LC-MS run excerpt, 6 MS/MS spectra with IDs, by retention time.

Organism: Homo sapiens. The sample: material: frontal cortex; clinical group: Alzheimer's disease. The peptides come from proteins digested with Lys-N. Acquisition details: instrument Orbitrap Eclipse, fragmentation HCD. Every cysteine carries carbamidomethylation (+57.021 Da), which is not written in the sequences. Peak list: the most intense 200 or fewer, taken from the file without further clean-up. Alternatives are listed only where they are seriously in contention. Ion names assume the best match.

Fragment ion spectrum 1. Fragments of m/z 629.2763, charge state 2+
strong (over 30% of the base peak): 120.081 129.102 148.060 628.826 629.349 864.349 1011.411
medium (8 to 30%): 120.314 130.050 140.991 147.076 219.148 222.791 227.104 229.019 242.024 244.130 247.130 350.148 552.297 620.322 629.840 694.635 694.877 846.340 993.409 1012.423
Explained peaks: 148.060 y1+; 247.130 y2+; 864.349 b8+; 1011.411 b9+; 130.050 y1-H2O+; 846.340 b8-H2O+; 993.409 b9-H2O+; 120.081 F immonium; 1012.423 b9+ isotope
Matches:
1. KEDSSSTEFVE (prob. 90%)
Modifications: none
Calculated monoisotopic mass: 1256.5408 Da
Error: -2.2 ppm

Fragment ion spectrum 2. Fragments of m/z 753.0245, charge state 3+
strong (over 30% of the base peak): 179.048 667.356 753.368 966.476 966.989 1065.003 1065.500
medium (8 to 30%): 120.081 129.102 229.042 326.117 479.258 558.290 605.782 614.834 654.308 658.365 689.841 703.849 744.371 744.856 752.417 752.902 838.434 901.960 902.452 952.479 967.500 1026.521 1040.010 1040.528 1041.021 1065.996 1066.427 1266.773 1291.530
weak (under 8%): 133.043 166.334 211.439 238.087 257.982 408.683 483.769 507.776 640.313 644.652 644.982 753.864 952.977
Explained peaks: 179.048 y1+; 326.117 y2+; 1066.427 y8+; 1291.530 y11+; 1065.003 y19++; 483.769 b9++; 901.960 b17++; 966.476 b18++; 1040.010 b19++; 120.081 F immonium; 133.043 C(cam) immonium; 1065.500 y19++ isotope; 1065.996 y19++ 2nd isotope
Matches:
1. KPGDRVAIEPGAPRENDEFC (prob. 90%)
Modifications: only the fixed ones
Calculated monoisotopic mass: 2256.0593 Da
Error: -3.4 ppm

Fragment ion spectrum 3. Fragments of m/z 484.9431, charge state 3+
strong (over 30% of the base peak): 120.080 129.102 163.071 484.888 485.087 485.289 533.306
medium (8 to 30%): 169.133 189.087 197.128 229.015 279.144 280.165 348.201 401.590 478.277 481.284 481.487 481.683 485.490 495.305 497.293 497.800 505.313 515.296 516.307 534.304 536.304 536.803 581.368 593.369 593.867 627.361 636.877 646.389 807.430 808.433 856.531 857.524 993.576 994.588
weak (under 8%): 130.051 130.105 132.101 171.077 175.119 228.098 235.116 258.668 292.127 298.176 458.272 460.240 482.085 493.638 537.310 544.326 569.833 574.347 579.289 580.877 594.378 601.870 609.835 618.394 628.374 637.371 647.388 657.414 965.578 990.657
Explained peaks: 163.071 y2+; 460.240 y5+; 807.430 y8+; 533.306 b5+; 646.389 b6+; 856.531 b8+; 993.576 b9+; 497.293 b9++; 579.289 y6-H2O+; 515.296 b5-H2O+; 628.374 b6-H2O+; 636.877 b12-H2O++; 637.371 b12-NH3++; 505.313 a5+; 618.394 a6+; 169.133 int PV-CO; 171.077 int TS-H2O; 189.087 int TS; 197.128 int PV; 235.116 int HP; 280.165 int PVT-H2O; 292.127 int FGS; 298.176 int PVT; 348.201 int PIH; 544.326 int PIHPV; 120.080 F immonium; 534.304 b5+ isotope; 647.388 b6+ isotope; 808.433 y8+ isotope
Matches:
1. KFGSLLPIHPVTSG (prob. 90%)
Modifications: none
Calculated monoisotopic mass: 1451.8136 Da
Error: -4.2 ppm

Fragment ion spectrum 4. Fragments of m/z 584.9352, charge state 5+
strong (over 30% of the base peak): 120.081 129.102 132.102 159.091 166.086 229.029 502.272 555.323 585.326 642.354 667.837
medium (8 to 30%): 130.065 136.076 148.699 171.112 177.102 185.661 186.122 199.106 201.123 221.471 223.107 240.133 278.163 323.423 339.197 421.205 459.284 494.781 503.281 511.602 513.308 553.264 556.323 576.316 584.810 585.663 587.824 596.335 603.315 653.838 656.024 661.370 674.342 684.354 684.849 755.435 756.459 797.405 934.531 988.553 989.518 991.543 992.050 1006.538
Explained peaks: 186.122 y3++; 555.323 y5+; 278.163 y5++; 642.354 y6+; 755.435 y7+; 656.024 y19+++; 934.531 b18++; 991.543 b19++; 661.370 b19+++; 339.197 b3-H2O+; 576.316 b11-H2O++; 556.323 y5+ isotope; 992.050 b19++ isotope
Matches:
1. KDILKNAATVDELKASIGNIALSPSPVR (prob. 90%)
Modifications: none
Calculated monoisotopic mass: 2919.6393 Da
Error: +0.1 ppm

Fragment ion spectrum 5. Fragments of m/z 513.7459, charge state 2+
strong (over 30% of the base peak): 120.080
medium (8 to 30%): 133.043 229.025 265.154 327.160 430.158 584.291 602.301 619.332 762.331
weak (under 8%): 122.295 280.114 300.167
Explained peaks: 265.154 y2+; 602.301 b4+; 762.331 b5+; 584.291 b4-H2O+; 120.080 F immonium; 133.043 C(cam) immonium
Matches:
1. KWWTCFV (prob. 90%)
Modifications: only the fixed ones
Calculated monoisotopic mass: 1025.4793 Da
Error: -2.0 ppm

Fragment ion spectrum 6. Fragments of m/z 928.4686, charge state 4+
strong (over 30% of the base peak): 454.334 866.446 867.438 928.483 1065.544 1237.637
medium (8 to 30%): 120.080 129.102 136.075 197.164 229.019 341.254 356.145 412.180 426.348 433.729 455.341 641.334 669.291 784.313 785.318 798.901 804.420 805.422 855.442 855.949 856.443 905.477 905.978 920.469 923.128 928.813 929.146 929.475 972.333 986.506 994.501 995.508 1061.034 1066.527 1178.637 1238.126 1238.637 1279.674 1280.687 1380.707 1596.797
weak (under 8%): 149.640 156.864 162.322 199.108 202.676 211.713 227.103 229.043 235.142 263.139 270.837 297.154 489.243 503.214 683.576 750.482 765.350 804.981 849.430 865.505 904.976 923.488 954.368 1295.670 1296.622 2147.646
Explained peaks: 641.334 y5+; 866.446 y7+; 433.729 y7++; 994.501 y8+; 1065.544 y9+; 1178.637 y10+; 1279.674 y11+; 1380.707 y12+; 1596.797 y14+; 798.901 y14++; 855.442 y15++; 904.976 y16++; 986.506 y17++; 341.254 b3+; 454.334 b4+; 750.482 b7+; 865.505 b8+; 1237.637 b11+; 849.430 y7-NH3+; 489.243 y8-NH3++; 199.108 int PE-CO; 227.103 int PE; 235.142 int YV-CO; 263.139 int YV; 297.154 int PAQ; 356.145 int PEE; 412.180 int PAQD; 503.214 int PEEF; 120.080 F immonium; 136.075 Y immonium; 455.341 b4+ isotope; 855.949 y15++ isotope; 856.443 y15++ 2nd isotope; 905.477 y16++ isotope; 905.978 y16++ 2nd isotope; 995.508 y8+ isotope; 1238.637 b11+ isotope; 1280.687 y11+ isotope
Matches:
1. KVLLPAQDQEDPEEFYVLSETTLAQPQSLERH (prob. 99%)
Modifications: none
Calculated monoisotopic mass: 3709.8475 Da
Error: -0.6 ppm